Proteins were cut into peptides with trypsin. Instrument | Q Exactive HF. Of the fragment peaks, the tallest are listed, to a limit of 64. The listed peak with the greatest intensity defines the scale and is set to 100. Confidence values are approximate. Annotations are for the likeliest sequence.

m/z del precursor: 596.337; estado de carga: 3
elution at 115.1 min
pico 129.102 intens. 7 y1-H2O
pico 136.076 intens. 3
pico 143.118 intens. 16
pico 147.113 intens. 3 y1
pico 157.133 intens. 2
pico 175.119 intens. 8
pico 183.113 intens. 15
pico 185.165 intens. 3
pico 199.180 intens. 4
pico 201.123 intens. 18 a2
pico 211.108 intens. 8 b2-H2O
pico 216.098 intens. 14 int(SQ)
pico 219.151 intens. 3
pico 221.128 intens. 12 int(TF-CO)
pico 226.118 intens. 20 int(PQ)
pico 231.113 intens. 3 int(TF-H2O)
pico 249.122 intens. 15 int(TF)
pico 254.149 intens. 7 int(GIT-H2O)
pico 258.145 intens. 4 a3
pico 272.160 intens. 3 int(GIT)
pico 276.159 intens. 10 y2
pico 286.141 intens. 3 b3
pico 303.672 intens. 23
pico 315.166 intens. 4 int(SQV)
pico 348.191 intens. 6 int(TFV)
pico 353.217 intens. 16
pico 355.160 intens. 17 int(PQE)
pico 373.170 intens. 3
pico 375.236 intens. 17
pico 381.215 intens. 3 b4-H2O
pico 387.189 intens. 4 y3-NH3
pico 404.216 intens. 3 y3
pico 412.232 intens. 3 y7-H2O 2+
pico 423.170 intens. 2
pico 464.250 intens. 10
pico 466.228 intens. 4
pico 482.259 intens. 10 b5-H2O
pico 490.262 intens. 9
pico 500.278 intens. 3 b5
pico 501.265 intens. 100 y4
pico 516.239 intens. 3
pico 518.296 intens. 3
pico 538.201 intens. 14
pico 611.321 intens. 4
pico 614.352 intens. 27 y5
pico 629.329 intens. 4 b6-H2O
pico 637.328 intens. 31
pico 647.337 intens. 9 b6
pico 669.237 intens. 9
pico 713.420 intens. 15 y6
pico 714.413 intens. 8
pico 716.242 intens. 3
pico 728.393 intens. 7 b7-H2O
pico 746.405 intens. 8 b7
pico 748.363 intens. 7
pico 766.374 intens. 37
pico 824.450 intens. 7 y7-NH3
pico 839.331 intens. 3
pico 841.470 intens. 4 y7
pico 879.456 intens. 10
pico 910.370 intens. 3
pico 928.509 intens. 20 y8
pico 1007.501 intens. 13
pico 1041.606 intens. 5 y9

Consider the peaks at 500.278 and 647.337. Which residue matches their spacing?
They sit 147.059 apart, and that matches phenylalanine (F) (residue mass 147.068).

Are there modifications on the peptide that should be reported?
No.

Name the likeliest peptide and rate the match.
EVGITFVISQVLPQEK
Certainty: 0.99
Likely interfering peptide: M(ox)FQDMIGAIEFDVTR, 3+, precursor 596.95. Ions: y1 at 175.119, y3 at 375.236, b3 at 423.170, y4 at 490.262, b4 at 538.201, y5 at 637.328, b5 at 669.237, y6 at 766.374, y7 at 879.456